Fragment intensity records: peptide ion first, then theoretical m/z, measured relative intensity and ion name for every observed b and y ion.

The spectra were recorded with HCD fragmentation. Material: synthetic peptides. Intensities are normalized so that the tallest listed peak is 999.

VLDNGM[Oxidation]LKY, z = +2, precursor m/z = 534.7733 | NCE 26
182.081 : 120 [y1]
213.160 : 310 [b2]
310.176 : 60 [y2]
328.187 : 50 [b3]
423.260 : 30 [y3]
444.236 : 20 [b8^2]
485.239 : 120 [y8^2]
627.317 : 60 [y5]
646.286 : 10 [b6]
741.360 : 120 [y6]
759.371 : 30 [b7]
856.387 : 999 [y7]
887.466 : 40 [b8]
969.471 : 230 [y8]

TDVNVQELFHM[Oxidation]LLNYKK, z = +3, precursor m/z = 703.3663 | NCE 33
147.113 : 310 [y1]
217.082 : 999 [b2]
275.208 : 240 [y2]
316.150 : 150 [b3]
430.193 : 140 [b4]
438.271 : 90 [y3]
529.262 : 70 [b5]
531.792 : 130 [y8^2]
552.314 : 140 [y4]
605.326 : 60 [y9^2]
661.868 : 80 [y10^2]
665.398 : 90 [y5]
726.389 : 150 [y11^2]
778.482 : 100 [y6]
790.419 : 220 [y12^2]
839.953 : 280 [y13^2]
896.974 : 320 [y14^2]
925.518 : 150 [y7]
946.509 : 260 [y15^2]
1062.576 : 140 [y8]
1209.645 : 110 [y9]
1322.729 : 60 [y10]
1451.771 : 70 [y11]

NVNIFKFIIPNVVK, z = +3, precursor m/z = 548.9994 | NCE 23
147.113 : 20 [y1]
214.119 : 210 [b2]
278.676 : 90 [y5^2]
328.162 : 30 [b3]
335.218 : 40 [y6^2]
358.708 : 10 [b6^2]
432.242 : 30 [b7^2]
441.246 : 40 [b4]
465.295 : 10 [y8^2]
488.784 : 80 [b8^2]
529.342 : 20 [y9^2]
545.326 : 40 [b9^2]
556.345 : 490 [y5]
588.314 : 30 [b5]
602.876 : 90 [y10^2]
659.418 : 80 [y11^2]
669.429 : 160 [y6]
716.440 : 999 [y12^2]
765.974 : 40 [y13^2]
782.513 : 40 [y7]
863.477 : 100 [b7]
929.582 : 30 [y8]
976.561 : 120 [b8]
1089.646 : 20 [b9]

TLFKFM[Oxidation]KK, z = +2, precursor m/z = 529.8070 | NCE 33
147.113 : 679 [y1]
215.139 : 709 [b2]
275.208 : 170 [y2]
285.159 : 190 [y4^2]
349.207 : 50 [y5^2]
362.207 : 70 [b3]
422.243 : 100 [y3]
422.741 : 490 [y6^2]
479.283 : 260 [y7^2]
490.302 : 40 [b4]
569.312 : 559 [y4]
637.371 : 100 [b5]
697.407 : 420 [y5]
844.475 : 999 [y6]
912.501 : 90 [b7]
957.559 : 50 [y7]

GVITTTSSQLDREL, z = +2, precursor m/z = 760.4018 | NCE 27
132.102 : 40 [y1]
157.097 : 90 [b2]
270.181 : 160 [b3]
371.229 : 290 [b4]
417.246 : 210 [y3]
472.277 : 70 [b5]
532.273 : 190 [y4]
573.324 : 60 [b6]
575.291 : 50 [y10^2]
625.815 : 80 [y11^2]
645.357 : 220 [y5]
660.356 : 40 [b7]
694.854 : 70 [b13^2]
773.415 : 110 [y6]
860.447 : 340 [y7]
947.479 : 609 [y8]
1048.527 : 769 [y9]
1149.575 : 999 [y10]
1250.622 : 250 [y11]

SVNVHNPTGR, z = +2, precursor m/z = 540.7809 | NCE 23
175.119 : 40 [y1]
187.108 : 110 [b2]
232.140 : 40 [y2]
301.151 : 330 [b3]
341.175 : 130 [y6^2]
390.709 : 90 [y7^2]
400.219 : 200 [b4]
430.241 : 370 [y4]
447.731 : 999 [y8^2]
497.265 : 70 [y9^2]
537.278 : 330 [b5]
544.284 : 569 [y5]
651.321 : 370 [b6]
681.343 : 879 [y6]
780.411 : 130 [y7]
894.454 : 240 [y8]

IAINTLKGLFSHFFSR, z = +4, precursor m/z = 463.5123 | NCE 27
175.119 : 20 [y1]
185.128 : 140 [b2]
347.177 : 40 [y5^2]
390.693 : 20 [y6^2]
409.219 : 70 [y3]
518.612 : 200 [y13^3]
549.280 : 80 [y9^2]
556.307 : 599 [y14^3]
579.986 : 999 [y15^3]
613.327 : 120 [y10^2]
669.870 : 60 [y11^2]
693.347 : 30 [y5]
720.393 : 100 [y12^2]
777.415 : 180 [y13^2]
780.379 : 20 [y6]
1097.553 : 20 [y9]

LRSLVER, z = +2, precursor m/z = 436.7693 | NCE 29
175.119 : 999 [y1]
270.192 : 90 [b2]
304.162 : 40 [y2]
357.224 : 30 [b3]
380.227 : 80 [y6^2]
403.230 : 60 [y3]
470.309 : 110 [b4]
516.314 : 90 [y4]
569.377 : 270 [b5]
603.346 : 619 [y5]
698.420 : 629 [b6]

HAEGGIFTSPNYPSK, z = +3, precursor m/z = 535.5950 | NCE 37
147.113 : 120 [y1]
209.103 : 390 [b2]
234.145 : 130 [y2]
331.198 : 759 [y3]
338.146 : 80 [b3]
353.182 : 200 [y6^2]
395.167 : 40 [b4]
396.698 : 30 [y7^2]
407.198 : 30 [b8^2]
452.189 : 569 [b5]
494.261 : 260 [y4]
565.273 : 999 [b6]
608.304 : 120 [y5]
705.357 : 599 [y6]
712.341 : 220 [b7]
792.389 : 230 [y7]
893.436 : 150 [y8]
1040.505 : 20 [y9]

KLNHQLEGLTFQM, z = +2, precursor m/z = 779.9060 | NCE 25
150.058 : 30 [y1]
242.186 : 20 [b2]
278.117 : 430 [y2]
356.229 : 30 [b3]
425.185 : 190 [y3]
432.240 : 20 [b7^2]
460.751 : 40 [b8^2]
493.288 : 80 [b4]
517.293 : 120 [b9^2]
526.233 : 110 [y4]
567.817 : 430 [b10^2]
621.347 : 90 [b5]
639.317 : 10 [y5]
641.351 : 300 [b11^2]
705.380 : 999 [b12^2]
734.431 : 140 [b6]
825.381 : 50 [y7]
863.473 : 180 [b7]
920.495 : 60 [b8]
938.465 : 40 [y8]
1033.579 : 390 [b9]
1066.524 : 20 [y9]
1134.627 : 270 [b10]
1203.583 : 20 [y10]
1281.695 : 250 [b11]
1317.626 : 10 [y11]

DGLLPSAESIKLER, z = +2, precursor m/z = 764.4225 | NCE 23
175.119 : 20 [y1]
286.140 : 599 [b3]
304.162 : 10 [y2]
399.224 : 200 [b4]
417.246 : 20 [y3]
496.277 : 20 [b5]
545.341 : 20 [y4]
556.303 : 10 [b11^2]
565.314 : 999 [y10^2]
621.856 : 270 [y11^2]
678.398 : 20 [y12^2]
706.909 : 190 [y13^2]
745.457 : 40 [y6]
874.499 : 40 [y7]
945.536 : 20 [y8]
1032.568 : 40 [y9]
1111.599 : 10 [b11]
1129.621 : 859 [y10]
1242.705 : 30 [y11]
1353.726 : 20 [b13]

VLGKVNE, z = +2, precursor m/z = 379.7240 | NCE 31
148.060 : 80 [y1]
213.160 : 150 [b2]
262.103 : 230 [y2]
361.172 : 180 [y3]
398.276 : 569 [b4]
489.267 : 110 [y4]
546.288 : 999 [y5]
659.372 : 440 [y6]

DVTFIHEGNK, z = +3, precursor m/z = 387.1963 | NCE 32
147.113 : 240 [y1]
215.103 : 230 [b2]
261.156 : 110 [y2]
292.643 : 440 [y5^2]
318.177 : 350 [y3]
349.185 : 300 [y6^2]
422.719 : 200 [y7^2]
447.220 : 539 [y4]
473.243 : 200 [y8^2]
584.279 : 999 [y5]
697.363 : 669 [y6]
844.431 : 90 [y7]